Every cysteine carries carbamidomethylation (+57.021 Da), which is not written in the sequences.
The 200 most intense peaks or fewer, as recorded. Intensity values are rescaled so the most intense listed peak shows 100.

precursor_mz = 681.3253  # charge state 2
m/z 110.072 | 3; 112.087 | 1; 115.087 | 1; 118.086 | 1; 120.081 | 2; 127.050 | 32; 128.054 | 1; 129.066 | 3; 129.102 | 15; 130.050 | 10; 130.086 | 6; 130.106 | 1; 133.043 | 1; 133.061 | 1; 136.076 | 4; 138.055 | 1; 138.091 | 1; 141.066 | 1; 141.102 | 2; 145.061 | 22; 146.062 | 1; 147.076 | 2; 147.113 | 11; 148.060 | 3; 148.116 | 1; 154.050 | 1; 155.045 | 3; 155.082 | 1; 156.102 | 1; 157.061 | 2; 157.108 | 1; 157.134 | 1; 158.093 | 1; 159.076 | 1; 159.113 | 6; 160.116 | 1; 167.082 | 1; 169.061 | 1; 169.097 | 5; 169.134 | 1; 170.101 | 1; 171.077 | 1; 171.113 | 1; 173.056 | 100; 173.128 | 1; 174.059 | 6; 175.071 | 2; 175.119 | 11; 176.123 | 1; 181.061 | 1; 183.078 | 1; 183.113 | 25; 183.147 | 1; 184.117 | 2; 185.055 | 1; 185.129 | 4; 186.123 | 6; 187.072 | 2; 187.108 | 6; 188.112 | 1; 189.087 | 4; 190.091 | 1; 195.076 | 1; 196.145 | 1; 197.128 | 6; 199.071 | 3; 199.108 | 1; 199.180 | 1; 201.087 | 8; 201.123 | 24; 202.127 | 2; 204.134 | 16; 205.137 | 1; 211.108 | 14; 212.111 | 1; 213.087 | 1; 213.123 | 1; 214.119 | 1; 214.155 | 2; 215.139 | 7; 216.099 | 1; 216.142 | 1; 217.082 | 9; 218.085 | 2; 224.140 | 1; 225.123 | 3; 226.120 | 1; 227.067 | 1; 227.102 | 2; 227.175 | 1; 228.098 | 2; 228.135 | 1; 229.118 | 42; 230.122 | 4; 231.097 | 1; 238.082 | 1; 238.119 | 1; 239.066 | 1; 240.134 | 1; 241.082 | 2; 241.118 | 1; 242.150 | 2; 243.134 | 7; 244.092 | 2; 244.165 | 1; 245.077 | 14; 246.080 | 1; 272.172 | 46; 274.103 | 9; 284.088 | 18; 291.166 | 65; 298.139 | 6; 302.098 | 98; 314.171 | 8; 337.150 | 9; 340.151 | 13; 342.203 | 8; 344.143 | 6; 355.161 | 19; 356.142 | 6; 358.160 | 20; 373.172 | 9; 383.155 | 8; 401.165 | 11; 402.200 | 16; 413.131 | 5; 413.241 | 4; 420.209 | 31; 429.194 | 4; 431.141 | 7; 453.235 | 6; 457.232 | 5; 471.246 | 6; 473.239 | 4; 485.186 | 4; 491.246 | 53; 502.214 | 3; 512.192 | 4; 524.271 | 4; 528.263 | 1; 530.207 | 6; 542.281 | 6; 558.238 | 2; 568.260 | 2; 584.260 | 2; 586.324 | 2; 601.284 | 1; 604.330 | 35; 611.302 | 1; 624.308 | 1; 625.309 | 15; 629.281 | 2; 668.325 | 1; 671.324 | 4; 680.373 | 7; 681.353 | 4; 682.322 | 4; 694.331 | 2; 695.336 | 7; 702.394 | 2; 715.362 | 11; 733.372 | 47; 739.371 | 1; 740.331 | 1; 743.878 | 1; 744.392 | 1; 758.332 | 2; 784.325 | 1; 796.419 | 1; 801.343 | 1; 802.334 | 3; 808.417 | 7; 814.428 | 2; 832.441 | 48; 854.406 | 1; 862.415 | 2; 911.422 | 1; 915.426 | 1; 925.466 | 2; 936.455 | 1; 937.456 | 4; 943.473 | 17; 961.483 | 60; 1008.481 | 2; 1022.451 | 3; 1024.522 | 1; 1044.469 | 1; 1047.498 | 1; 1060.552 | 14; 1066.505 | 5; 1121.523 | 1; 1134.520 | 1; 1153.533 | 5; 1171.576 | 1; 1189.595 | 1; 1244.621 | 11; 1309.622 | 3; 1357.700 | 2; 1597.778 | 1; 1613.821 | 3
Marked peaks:
m/z 147.11: y1 +K
m/z 204.13: y2 +G
m/z 291.17: y3 +S
m/z 420.21: y4 +E
m/z 491.25: y5 +A
m/z 604.33: y6 +I
m/z 733.37: y7 +E
m/z 832.44: y8 +V
m/z 961.48: y9 +E
m/z 1060.55: y10 +V
m/z 1189.60: y11 +E
m/z 173.06: b2 +GD
m/z 302.10: b3 +E
m/z 401.17: b4 +V
m/z 530.21: b5 +E
m/z 629.28: b6 +V
m/z 129.10: y1-H2O
m/z 130.09: y1-NH3
m/z 186.12: y2-H2O
m/z 187.11: y2-NH3
m/z 402.20: y4-H2O
m/z 473.24: y5-H2O
m/z 586.32: y6-H2O
m/z 715.36: y7-H2O
m/z 814.43: y8-H2O
m/z 943.47: y9-H2O
m/z 1171.58: y11-H2O
m/z 155.05: b2-H2O
m/z 284.09: b3-H2O
m/z 383.16: b4-H2O
m/z 145.06: a2
m/z 274.10: a3
m/z 373.17: a4
m/z 502.21: a5
m/z 601.28: a6
m/z 157.13: internal IA-CO
m/z 183.08: internal AE-H2O
m/z 185.13: internal IA
m/z 189.09: internal ES-CO
m/z 199.07: internal ES-H2O
m/z 201.09: internal AE
m/z 201.12: internal EV-CO
m/z 211.11: internal EV-H2O
m/z 215.14: internal EI-CO
m/z 217.08: internal ES
m/z 225.12: internal EI-H2O
m/z 227.07: internal DE-H2O
m/z 229.12: internal EV
m/z 243.13: internal EI
m/z 245.08: internal DE
m/z 314.17: internal EIA
m/z 340.15: internal EVE-H2O
m/z 342.20: internal VEI
m/z 344.14: internal DEV
m/z 358.16: internal EVE
m/z 413.24: internal VEIA
m/z 457.23: internal EVEV
m/z 471.25: internal EVEI
m/z 130.11: y1-H2O iso1
m/z 148.12: y1 iso1
m/z 174.06: b2 iso1
m/z 188.11: y2-NH3 iso1
m/z 190.09: internal ES-CO iso1
m/z 202.13: internal EV-CO iso1
m/z 205.14: y2 iso1
m/z 212.11: internal EV-H2O iso1
m/z 216.14: internal EI-CO iso1
m/z 218.09: internal ES iso1
m/z 230.12: internal EV iso1
m/z 246.08: internal DE iso1
Proposed peptides: {"GDEVEVEIAESGK": 0.99}
Molecular formula: C56H92N14O25; Precursor error: +0.2 ppm; Share of listed intensity explained: 70%; Backbone bonds with an ion: 11 of 12; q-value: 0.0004; Order not shown by the fragments: G1-D2

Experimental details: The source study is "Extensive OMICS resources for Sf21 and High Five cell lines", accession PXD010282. Species in the dataset: Spodoptera frugiperda and Trichoplusia ni. Sample conditions: strain: Sf21; material: cells; extract: tryptic peptides, high pH reversed-phase prefractionated; method: MaxQuant Andromeda peak list, HCD FTMS. Protease used: trypsin. Charge deconvolution was applied to those fragments whose charge was readable.